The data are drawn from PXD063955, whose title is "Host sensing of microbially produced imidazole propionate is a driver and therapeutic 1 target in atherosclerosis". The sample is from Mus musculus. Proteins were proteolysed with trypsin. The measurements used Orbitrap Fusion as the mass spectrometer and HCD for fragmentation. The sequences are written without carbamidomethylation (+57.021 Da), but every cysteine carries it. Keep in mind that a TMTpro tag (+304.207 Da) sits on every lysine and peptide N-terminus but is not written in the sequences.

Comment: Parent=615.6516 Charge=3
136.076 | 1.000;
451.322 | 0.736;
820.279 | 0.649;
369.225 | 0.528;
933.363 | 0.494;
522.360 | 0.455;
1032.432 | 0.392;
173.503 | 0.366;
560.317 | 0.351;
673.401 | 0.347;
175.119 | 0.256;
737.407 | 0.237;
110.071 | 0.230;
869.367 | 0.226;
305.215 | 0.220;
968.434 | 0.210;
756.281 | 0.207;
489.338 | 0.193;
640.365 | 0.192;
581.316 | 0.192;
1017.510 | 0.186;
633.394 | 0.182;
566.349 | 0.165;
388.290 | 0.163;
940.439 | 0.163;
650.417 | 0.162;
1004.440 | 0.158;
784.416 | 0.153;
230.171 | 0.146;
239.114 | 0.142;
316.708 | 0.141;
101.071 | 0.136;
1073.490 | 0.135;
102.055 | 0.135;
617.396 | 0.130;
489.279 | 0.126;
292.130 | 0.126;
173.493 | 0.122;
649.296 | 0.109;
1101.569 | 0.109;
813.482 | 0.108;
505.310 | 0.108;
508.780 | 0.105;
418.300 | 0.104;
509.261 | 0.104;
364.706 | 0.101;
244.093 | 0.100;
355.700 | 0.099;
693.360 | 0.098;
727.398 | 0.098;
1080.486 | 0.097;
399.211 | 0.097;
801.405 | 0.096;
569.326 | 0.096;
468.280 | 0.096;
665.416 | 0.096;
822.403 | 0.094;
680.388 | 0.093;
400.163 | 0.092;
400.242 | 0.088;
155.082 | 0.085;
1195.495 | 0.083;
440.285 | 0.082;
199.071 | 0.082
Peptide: YTASGCEVIAVNTR
Estimated confidence: fairly high, 90%
Lower-ranked matches: n/a
Chemical formula: C72[13C]7H130N20[15N]2O26S | Monoisotopic mass: 1843.9423 Da | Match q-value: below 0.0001 | Source protein: Lysine-specific histone demethylase 1A (Kdm1a, Q6ZQ88) | Location: 596-609 | Taxon: Mus musculus | Measured neutral mass: 1843.933 Da | Residues whose order the peaks leave open: C6-E7, V11-T13
Fragment ions:
imm E: 102.055
imm Y: 136.076
y1: 175.119
cleaved tag: 305.215
a1: 440.285
b1: 468.280
y4: 489.279
y5: 560.317
b2: 569.326
b3: 640.365
y6: 673.401
b4: 727.398
b5: 784.416
b7: 1073.490